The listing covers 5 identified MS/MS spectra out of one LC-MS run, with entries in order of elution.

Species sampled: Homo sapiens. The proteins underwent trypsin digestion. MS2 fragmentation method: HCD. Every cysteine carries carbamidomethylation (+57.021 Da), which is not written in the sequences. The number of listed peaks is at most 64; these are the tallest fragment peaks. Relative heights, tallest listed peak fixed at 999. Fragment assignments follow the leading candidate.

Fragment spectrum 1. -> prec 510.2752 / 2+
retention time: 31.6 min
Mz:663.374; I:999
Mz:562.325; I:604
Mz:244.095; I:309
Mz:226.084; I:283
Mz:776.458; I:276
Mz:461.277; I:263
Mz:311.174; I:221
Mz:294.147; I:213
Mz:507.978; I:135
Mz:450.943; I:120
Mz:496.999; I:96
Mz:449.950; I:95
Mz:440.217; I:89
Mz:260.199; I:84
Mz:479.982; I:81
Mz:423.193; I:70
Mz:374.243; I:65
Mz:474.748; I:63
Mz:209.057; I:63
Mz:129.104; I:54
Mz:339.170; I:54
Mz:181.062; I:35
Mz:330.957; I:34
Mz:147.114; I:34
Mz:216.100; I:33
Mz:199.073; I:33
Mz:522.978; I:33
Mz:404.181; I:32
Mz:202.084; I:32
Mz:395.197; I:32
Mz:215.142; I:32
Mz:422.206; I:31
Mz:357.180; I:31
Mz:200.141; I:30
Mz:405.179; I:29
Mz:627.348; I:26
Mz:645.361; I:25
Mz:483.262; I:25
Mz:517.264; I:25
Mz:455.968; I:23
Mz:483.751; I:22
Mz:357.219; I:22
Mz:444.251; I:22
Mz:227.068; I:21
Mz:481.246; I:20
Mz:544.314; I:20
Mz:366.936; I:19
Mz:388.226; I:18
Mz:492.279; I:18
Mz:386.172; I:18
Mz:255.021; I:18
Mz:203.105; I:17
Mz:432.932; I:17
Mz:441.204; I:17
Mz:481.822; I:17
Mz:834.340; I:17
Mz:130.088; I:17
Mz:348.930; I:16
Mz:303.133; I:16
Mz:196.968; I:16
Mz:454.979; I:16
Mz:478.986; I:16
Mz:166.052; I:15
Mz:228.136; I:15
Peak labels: 147.114 [y1 +K]; 260.199 [y2 +L]; 374.243 [y3 +N]; 461.277 [y4 +S]; 562.325 [y5 +T]; 663.374 [y6 +T]; 776.458 [y7 +I]; 244.095 [b2 +EN]; 357.180 [b3 +I]; 129.104 [y1-H2O]; 130.088 [y1-NH3]; 357.219 [y3-NH3]; 444.251 [y4-NH3]; 544.314 [y5-H2O]; 645.361 [y6-H2O]; 226.084 [b2-H2O]; 227.068 [b2-NH3]; 339.170 [b3-H2O]; 440.217 [b4-H2O]; 441.204 [b4-NH3]; 216.100 [a2]; 200.141 [internal NI-CO]; 202.084 [internal SN]; 203.105 [internal TT]; 215.142 [internal IT]; 228.136 [internal NI]; 303.133 [internal TSN]; 404.181 [internal TTSN]
Call: ENITTSNLK (prob. 99%)
Source protein: Mucin-15 (MUC15, Q8N387)
Protein's organism: Homo sapiens

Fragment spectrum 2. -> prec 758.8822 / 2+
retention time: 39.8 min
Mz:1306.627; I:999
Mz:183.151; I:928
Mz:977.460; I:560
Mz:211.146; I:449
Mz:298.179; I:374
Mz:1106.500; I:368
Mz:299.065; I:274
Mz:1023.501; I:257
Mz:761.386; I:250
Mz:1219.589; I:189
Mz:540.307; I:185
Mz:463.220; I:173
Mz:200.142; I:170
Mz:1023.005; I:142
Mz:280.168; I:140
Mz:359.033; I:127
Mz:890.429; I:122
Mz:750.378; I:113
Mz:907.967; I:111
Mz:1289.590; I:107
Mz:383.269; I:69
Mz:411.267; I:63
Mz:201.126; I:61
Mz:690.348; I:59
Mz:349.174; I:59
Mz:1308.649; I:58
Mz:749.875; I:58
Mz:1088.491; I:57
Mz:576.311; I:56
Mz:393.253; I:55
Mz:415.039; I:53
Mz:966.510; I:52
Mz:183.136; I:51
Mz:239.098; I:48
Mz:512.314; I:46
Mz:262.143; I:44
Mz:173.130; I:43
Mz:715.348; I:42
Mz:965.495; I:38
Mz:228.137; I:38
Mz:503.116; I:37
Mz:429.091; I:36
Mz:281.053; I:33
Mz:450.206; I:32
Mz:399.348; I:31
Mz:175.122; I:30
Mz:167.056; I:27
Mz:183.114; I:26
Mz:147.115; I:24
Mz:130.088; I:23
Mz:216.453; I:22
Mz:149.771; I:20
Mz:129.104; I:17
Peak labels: 147.115 [y1 +K]; 262.143 [y2 +D]; 349.174 [y3 +S]; 463.220 [y4 +N]; 576.311 [y5 +L]; 690.348 [y6 +N]; 761.386 [y7 +A]; 890.429 [y8 +E]; 977.460 [y9 +S]; 1106.500 [y10 +E]; 1219.589 [y11 +L]; 1306.627 [y12 +S]; 211.146 [b2 +PI]; 298.179 [b3 +S]; 411.267 [b4 +L]; 540.307 [b5 +E]; 129.104 [y1-H2O]; 130.088 [y1-NH3]; 1088.491 [y10-H2O]; 1289.590 [y12-NH3]; 280.168 [b3-H2O]; 393.253 [b4-H2O]; 183.151 [a2]; 383.269 [a4]; 512.314 [a5]; 749.875 [prec-H2O(2+)]; 750.378 [prec-NH3(2+)]; 173.130 [internal IS-CO]; 183.114 [internal IS-H2O]; 200.142 [internal NL-CO]; 201.126 [internal IS]; 228.137 [internal NL]
Call: PISLESEANLNSDK (prob. 99%)
Source protein: Mucin-15 (MUC15, Q8N387)
Protein's organism: Homo sapiens

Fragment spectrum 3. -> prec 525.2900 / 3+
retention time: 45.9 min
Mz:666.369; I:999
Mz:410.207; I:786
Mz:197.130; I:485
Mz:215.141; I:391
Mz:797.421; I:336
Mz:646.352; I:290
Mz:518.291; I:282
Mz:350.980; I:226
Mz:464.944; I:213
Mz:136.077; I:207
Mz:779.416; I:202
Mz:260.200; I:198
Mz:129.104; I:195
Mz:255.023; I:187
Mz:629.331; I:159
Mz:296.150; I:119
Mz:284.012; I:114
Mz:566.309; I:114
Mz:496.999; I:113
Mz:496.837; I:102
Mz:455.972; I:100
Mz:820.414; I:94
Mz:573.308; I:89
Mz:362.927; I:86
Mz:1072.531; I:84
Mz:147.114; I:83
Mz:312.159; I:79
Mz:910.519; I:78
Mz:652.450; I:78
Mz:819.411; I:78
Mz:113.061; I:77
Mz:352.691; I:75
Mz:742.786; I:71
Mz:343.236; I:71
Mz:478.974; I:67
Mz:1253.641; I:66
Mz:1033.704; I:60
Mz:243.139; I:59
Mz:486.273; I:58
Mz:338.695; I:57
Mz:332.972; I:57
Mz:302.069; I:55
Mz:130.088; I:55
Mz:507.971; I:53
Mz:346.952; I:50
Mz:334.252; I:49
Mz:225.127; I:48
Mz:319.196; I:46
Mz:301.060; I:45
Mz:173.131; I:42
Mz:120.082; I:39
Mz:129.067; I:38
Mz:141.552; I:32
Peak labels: 147.114 [y1 +K]; 260.200 [y2 +L]; 518.291 [y4 +EE]; 646.352 [y5 +Q]; 566.309 [y9(2+)]; 666.369 [y11(2+) +SL]; 243.139 [b2 +EI]; 129.104 [y1-H2O]; 130.088 [y1-NH3]; 225.127 [b2-H2O]; 312.159 [b3-H2O]; 797.421 [b7-H2O]; 910.519 [b8-H2O]; 215.141 [a2]; 486.273 [internal SLRE]
Call: EISLRESLQEELK (prob. 99%)
Source protein: Butyrophilin subfamily 3 member A2 (BTN3A2, P78410)
Protein's organism: Homo sapiens

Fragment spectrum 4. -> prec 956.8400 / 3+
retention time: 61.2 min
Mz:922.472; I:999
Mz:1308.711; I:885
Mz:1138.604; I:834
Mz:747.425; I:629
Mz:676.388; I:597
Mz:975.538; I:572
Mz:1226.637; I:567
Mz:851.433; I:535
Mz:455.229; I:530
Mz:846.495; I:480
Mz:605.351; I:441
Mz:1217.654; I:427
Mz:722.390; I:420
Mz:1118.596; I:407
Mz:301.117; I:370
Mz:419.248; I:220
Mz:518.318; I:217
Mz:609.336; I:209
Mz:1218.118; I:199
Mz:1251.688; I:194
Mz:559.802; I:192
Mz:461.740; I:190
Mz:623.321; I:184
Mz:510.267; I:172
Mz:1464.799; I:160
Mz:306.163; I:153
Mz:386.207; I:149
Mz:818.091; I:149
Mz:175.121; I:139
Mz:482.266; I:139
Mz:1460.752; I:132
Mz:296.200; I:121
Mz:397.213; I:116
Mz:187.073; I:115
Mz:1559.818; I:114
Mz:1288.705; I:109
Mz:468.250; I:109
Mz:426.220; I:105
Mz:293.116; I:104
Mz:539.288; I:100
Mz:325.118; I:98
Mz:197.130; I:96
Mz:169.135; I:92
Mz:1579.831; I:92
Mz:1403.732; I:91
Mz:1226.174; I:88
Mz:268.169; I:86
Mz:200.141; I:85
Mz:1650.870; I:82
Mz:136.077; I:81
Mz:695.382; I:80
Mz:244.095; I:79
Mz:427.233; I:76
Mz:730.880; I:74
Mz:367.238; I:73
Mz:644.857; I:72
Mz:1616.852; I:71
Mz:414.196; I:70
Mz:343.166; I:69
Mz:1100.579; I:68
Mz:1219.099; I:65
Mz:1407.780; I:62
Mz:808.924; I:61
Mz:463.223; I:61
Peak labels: 175.121 [y1 +R]; 306.163 [y2 +M]; 419.248 [y3 +I]; 518.318 [y4 +V]; 605.351 [y5 +S]; 676.388 [y6 +A]; 747.425 [y7 +A]; 846.495 [y8 +V]; 975.538 [y9 +E]; 1138.604 [y10 +Y]; 1251.688 [y11 +L]; 1308.711 [y12 +G]; 1407.780 [y13 +V]; 1464.799 [y14 +G]; 1579.831 [y15 +D]; 1650.870 [y16 +A]; 695.382 [y13-H2O(2+)]; 325.118 [b3-H2O]; 169.135 [internal PV-CO]; 187.073 [internal AD]; 197.130 [internal PV]; 244.095 [internal EN]; 268.169 [internal PAV]; 293.116 [internal YE]; 296.200 [internal PVV]; 343.166 [internal VADG]; 367.238 [internal APVV]; 397.213 [internal PAVE]; 463.223 [internal GLYE]; 468.250 [internal PAVEA]; 482.266 [internal PVVAD]; 539.288 [internal PVVADG]; 136.077 [immonium Y]
Call: (+42.01)-GENIPAVEAPVVADGVGLYEVAASVIMR (prob. 99%)
Source protein: Butyrophilin subfamily 3 member A2 (BTN3A2, P78410)
Protein's organism: Homo sapiens

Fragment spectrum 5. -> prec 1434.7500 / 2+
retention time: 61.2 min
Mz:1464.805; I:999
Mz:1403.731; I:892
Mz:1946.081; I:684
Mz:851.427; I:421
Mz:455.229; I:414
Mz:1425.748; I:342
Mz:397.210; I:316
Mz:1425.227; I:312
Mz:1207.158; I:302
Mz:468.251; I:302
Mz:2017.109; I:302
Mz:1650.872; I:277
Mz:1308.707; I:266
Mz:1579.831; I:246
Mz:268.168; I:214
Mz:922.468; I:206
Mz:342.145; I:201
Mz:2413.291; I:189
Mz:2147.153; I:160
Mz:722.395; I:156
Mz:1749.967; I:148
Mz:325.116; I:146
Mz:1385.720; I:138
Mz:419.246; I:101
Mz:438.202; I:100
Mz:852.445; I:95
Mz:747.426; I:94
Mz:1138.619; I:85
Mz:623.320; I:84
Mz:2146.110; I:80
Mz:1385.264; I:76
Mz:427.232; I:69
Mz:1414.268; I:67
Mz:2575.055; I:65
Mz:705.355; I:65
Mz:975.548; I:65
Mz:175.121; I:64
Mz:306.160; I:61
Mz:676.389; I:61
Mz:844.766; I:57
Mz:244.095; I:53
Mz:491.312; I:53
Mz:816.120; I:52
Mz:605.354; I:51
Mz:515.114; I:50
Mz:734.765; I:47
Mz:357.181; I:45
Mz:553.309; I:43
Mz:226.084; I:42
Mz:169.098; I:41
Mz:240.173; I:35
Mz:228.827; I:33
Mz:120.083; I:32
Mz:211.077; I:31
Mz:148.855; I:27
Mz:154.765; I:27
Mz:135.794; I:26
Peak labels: 175.121 [y1 +R]; 306.160 [y2 +M]; 419.246 [y3 +I]; 605.354 [y5 +SV]; 676.389 [y6 +A]; 747.426 [y7 +A]; 975.548 [y9 +EV]; 1138.619 [y10 +Y]; 1308.707 [y12 +GL]; 1464.805 [y14 +GV]; 1579.831 [y15 +D]; 1650.872 [y16 +A]; 1749.967 [y17 +V]; 1946.081 [y19 +PV]; 2017.109 [y20 +A]; 2146.110 [y21 +E]; 2413.291 [y24 +PAV]; 1207.158 [y24(2+)]; 1385.264 [y27(2+) +ENI]; 211.077 [b2-H2O]; 325.116 [b3-H2O]; 438.202 [b4-H2O]; 705.355 [b7-H2O]; 1425.748 [prec-H2O(2+)]; 244.095 [internal ADG]; 268.168 [internal PAV]; 357.181 [internal ENI]; 397.210 [internal PAVE]; 468.251 [internal PAVEA]
Call: (+42.01)-GENIPAVEAPVVADGVGLYEVAASVIMR (prob. 99%)
Source protein: Butyrophilin subfamily 3 member A2 (BTN3A2, P78410)
Protein's organism: Homo sapiens